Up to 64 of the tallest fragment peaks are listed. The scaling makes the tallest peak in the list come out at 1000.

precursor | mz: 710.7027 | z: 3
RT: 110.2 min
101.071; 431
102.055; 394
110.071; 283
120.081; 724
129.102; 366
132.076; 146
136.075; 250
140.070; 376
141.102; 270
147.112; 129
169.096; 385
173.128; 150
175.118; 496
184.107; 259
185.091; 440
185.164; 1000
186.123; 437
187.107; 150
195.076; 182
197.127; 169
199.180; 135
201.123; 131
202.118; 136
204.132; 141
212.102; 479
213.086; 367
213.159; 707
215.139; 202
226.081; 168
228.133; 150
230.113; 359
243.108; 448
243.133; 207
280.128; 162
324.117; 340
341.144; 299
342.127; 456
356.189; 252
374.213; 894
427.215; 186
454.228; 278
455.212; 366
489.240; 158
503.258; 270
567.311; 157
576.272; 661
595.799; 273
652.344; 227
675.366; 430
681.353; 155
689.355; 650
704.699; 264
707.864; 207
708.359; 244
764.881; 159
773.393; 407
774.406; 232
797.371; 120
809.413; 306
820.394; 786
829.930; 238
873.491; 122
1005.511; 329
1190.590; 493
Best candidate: QTELLNQLGQK[Carbamidomethyl]MLSDAQR (strong, 90%)
Modified residues: carbamidomethylation on K11; Monoisotopic mass: 2129.0899 Da; Precursor mass error: -1.7 ppm; Explained intensity: 59%; Bond coverage: 12 of 17; Observed mass: 2129.086 Da; Stretches of unproven order: Q1-T2, E3-L4, N6-Q7, G9-Q10, A16-Q17
Fragment assignments: 175.118 is y1 +R | 374.213 is y3 +AQ | 489.240 is y4 +D | 576.272 is y5 +S | 689.355 is y6 +L | 820.394 is y7 +M | 1005.511 is y8 +K[Carbamidomethyl] | 503.258 is y8 2+ | 1190.590 is y10 +GQ | 595.799 is y10 2+ | 652.344 is y11 2+ +L | 773.393 is y13 2+ +NQ | 829.930 is y14 2+ +L | 230.113 is b2 +QT | 280.128 is y5-NH3 2+ | 764.881 is y13-NH3 2+ | 212.102 is b2-H2O | 213.086 is b2-NH3 | 341.144 is b3-H2O | 342.127 is b3-NH3 | 454.228 is b4-H2O | 455.212 is b4-NH3 | 567.311 is b5-H2O | 681.353 is b6-H2O | 809.413 is b7-H2O | 101.071 is a1 | 202.118 is a2 | 704.699 is p-H2O 3+ | 173.128 is internal LS-CO | 201.123 is internal LS | 215.139 is internal EL-CO | 228.133 is internal LN | 243.108 is internal NQ | 243.133 is internal EL | 356.189 is internal LNQ | 102.055 is immonium E

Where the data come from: Proteins were subjected to digestion with trypsin. Instrument: Q Exactive; fragmentation: HCD.